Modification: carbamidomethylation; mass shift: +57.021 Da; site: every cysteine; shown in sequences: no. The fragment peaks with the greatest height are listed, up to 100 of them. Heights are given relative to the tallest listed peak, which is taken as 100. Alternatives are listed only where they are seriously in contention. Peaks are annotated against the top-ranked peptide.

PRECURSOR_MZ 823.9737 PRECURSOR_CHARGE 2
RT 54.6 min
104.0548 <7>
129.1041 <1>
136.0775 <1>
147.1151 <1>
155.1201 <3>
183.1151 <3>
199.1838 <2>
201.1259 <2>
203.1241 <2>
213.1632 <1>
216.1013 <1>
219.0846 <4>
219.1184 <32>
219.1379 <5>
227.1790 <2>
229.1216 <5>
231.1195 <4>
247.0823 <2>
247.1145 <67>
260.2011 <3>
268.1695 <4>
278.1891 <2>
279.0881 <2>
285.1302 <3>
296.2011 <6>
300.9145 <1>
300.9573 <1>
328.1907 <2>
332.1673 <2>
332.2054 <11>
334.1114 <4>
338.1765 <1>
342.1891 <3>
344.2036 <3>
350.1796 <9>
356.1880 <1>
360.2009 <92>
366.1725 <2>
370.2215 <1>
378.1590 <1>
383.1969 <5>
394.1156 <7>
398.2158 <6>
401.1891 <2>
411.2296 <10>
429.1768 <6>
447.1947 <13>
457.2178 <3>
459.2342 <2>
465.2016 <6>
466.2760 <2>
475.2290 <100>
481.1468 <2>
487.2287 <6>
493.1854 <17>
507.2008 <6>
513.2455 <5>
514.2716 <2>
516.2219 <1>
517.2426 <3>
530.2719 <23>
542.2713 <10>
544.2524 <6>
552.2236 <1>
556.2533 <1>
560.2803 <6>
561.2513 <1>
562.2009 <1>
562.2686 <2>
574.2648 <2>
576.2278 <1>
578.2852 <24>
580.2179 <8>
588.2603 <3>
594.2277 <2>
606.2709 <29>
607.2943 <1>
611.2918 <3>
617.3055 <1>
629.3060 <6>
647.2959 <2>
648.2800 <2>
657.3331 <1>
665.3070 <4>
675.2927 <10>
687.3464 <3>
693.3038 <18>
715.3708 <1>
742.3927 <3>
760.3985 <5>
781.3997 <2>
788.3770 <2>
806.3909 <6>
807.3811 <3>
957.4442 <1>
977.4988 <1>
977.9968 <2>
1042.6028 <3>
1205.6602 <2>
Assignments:
ion	m/z
y1-H2O+	129.1041
immonium Y	136.0775
y1+	147.1151
a2+	199.1838
b2+	227.1790
y2+	260.2011
y10+	1042.6028
Call: LLNTYGDNGNLLVLK
Match confidence: 35%
Neutral mass: 1645.933 Da

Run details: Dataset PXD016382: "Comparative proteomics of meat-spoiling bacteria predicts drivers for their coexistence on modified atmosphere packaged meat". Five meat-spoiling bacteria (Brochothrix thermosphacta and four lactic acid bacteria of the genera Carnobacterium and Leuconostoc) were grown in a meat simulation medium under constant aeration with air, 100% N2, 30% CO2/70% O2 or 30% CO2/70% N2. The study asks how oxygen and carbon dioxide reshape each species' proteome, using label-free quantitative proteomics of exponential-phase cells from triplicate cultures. The sample: material: bacterial cells; medium: meat simulation medium; time: exponential growth phase. The protein sample was treated with trypsin for digestion. Run on Q Exactive HF-X, fragmented with HCD.